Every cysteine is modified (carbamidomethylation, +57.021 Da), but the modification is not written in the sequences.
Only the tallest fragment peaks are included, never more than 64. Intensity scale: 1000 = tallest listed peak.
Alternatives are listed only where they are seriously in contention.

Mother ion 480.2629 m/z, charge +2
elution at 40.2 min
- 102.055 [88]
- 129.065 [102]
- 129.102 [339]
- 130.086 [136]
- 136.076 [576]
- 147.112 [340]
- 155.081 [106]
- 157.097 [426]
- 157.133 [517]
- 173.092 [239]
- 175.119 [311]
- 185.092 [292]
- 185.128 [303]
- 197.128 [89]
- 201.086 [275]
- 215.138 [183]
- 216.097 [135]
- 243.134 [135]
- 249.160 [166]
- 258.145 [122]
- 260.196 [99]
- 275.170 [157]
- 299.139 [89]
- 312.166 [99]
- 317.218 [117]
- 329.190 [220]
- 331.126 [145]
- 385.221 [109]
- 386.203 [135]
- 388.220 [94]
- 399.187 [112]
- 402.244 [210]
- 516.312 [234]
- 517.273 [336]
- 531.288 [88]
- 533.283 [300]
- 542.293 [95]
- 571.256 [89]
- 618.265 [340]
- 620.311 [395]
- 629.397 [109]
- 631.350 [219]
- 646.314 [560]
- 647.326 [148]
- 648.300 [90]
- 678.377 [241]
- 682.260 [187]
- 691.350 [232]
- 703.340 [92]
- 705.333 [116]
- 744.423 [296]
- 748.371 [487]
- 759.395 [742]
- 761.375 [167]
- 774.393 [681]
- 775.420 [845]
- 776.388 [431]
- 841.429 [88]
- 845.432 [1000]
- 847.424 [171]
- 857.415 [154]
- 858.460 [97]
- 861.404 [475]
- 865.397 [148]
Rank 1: TNDLLQQK - 0.90
Modifications: none
Formula: C40H70N12O15
Calculated mass: 958.5084 Da
Share of listed intensity explained: 15%
Protein match: Uncharacterized protein (g.38314, A0A1B6GBD9)
Observed mass: 958.511 Da
Residues whose order the peaks leave open: L5-Q6
Explained peaks:
- 102.055 [88] <unassigned>
- 129.065 [102] <unassigned>
- 129.102 [339] <y1-H2O>
- 130.086 [136] <y1-NH3>
- 136.076 [576] <unassigned>
- 147.112 [340] <y1>
- 155.081 [106] <unassigned>
- 157.097 [426] <unassigned>
- 157.133 [517] <unassigned>
- 173.092 [239] <unassigned>
- 175.119 [311] <unassigned>
- 185.092 [292] <unassigned>
- 185.128 [303] <unassigned>
- 197.128 [89] <unassigned>
- 201.086 [275] <unassigned>
- 215.138 [183] <unassigned>
- 216.097 [135] <b2>
- 243.134 [135] <unassigned>
- 249.160 [166] <unassigned>
- 258.145 [122] <y2-NH3>
- 260.196 [99] <unassigned>
- 275.170 [157] <y2>
- 299.139 [89] <unassigned>
- 312.166 [99] <unassigned>
- 317.218 [117] <unassigned>
- 329.190 [220] <unassigned>
- 331.126 [145] <b3>
- 385.221 [109] <y3-H2O>
- 386.203 [135] <y3-NH3>
- 388.220 [94] <unassigned>
- 399.187 [112] <unassigned>
- 402.244 [210] <unassigned>
- 516.312 [234] <y4>
- 517.273 [336] <unassigned>
- 531.288 [88] <unassigned>
- 533.283 [300] <unassigned>
- 542.293 [95] <unassigned>
- 571.256 [89] <unassigned>
- 618.265 [340] <unassigned>
- 620.311 [395] <unassigned>
- 629.397 [109] <y5>
- 631.350 [219] <unassigned>
- 646.314 [560] <unassigned>
- 647.326 [148] <unassigned>
- 648.300 [90] <unassigned>
- 678.377 [241] <unassigned>
- 682.260 [187] <unassigned>
- 691.350 [232] <unassigned>
- 703.340 [92] <unassigned>
- 705.333 [116] <unassigned>
- 744.423 [296] <y6>
- 748.371 [487] <unassigned>
- 759.395 [742] <unassigned>
- 761.375 [167] <unassigned>
- 774.393 [681] <unassigned>
- 775.420 [845] <unassigned>
- 776.388 [431] <unassigned>
- 841.429 [88] <unassigned>
- 845.432 [1000] <unassigned>
- 847.424 [171] <unassigned>
- 857.415 [154] <unassigned>
- 858.460 [97] <y7>
- 861.404 [475] <unassigned>
- 865.397 [148] <unassigned>

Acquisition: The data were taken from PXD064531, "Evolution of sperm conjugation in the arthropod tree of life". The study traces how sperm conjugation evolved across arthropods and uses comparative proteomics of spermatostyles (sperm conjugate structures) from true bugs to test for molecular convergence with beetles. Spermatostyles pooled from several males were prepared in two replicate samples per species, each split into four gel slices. Sample details: organism: Cuerna striata; material: spermatostyles (pooled from several males); extract: SDS-PAGE gel slice, in-gel tryptic digest; fraction: gel slice 3. enzyme=trypsin. The mass spectrometer was Orbitrap Fusion Lumos.